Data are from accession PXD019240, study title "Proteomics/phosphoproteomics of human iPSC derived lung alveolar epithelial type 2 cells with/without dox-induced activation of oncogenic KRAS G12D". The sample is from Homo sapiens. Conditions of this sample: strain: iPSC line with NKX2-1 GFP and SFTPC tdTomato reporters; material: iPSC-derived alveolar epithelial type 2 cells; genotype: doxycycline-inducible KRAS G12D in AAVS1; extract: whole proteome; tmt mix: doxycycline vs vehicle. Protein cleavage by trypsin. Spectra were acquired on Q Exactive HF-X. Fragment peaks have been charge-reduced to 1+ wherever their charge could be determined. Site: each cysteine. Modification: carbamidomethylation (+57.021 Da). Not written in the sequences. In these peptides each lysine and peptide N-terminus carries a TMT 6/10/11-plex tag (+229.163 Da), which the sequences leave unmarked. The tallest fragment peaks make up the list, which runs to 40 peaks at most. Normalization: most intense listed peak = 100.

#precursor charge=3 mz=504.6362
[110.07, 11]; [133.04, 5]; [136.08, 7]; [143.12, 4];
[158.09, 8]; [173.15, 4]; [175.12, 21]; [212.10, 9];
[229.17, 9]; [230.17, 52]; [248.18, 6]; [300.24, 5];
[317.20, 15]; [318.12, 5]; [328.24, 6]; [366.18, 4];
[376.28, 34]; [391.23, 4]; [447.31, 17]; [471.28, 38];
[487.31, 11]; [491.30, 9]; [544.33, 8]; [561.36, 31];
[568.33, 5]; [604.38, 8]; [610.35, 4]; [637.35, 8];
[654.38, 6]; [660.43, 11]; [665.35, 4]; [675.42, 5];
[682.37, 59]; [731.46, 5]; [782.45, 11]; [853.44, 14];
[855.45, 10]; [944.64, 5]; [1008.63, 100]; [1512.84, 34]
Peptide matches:
1. SPGPNVAVNAK: 99%
Mods: only the fixed ones
Formula: C61[13C]8H116N16[15N]2O19
Theoretical neutral mass: 1510.8873 Da
Matched intensity: 47%
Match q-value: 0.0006
Residues whose order the peaks leave open: P2-G3
Annotated peaks: intact tag at 230.17, b1 at 317.20, int(PGPN) at 366.18, y1 at 376.28, y2 at 447.31, b3 at 471.28, y3-NH3 at 544.33, y3 at 561.36, b4 at 568.33, a5 at 654.38, y4 at 660.43, b5-NH3 at 665.35, b5 at 682.37, y5 at 731.46